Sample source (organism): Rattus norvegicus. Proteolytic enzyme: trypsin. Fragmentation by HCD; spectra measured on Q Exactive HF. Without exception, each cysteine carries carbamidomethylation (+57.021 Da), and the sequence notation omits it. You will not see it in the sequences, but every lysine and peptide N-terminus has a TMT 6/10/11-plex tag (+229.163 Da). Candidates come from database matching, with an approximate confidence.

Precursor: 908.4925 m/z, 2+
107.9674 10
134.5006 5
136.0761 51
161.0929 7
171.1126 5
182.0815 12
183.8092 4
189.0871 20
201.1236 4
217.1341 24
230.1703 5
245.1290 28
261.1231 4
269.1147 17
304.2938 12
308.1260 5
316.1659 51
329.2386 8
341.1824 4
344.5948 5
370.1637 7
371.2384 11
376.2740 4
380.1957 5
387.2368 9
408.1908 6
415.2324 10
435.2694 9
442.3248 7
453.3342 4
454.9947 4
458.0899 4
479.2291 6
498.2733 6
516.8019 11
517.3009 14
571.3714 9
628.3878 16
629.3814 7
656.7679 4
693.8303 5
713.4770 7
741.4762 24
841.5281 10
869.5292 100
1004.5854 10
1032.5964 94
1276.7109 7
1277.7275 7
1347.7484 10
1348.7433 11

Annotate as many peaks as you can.
182.0815 y1
269.1147 y2
370.1637 y3
329.2386 b1
442.3248 b2
571.3714 b3
628.3878 b4
741.4762 b5
869.5292 b6
1032.5964 b7
1276.7109 b9
1347.7484 b10
713.4770 a5
161.0929 int TS-CO
171.1126 int GL
189.0871 int TS
201.1236 int VT
217.1341 int PF-CO
245.1290 int PF
261.1231 int YP
316.1659 int PFA
408.1908 int YPF
415.2324 int PFAV
479.2291 int YPFA
136.0761 Y immonium
230.1703 tag ion
1348.7433 b10 M+1

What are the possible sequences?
{"VLEGLQYPFAVTSY": "99%"}

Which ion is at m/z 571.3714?
m/z 571.3714 is labelled b3, which refers to the first 3 residues (VLE), charge 1+.

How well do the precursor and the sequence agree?
Calculation gives m/z 908.4901, hence an error of +2.6 ppm.

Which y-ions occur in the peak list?
y1, y2 and y3.

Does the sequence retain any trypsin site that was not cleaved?
Count: 0.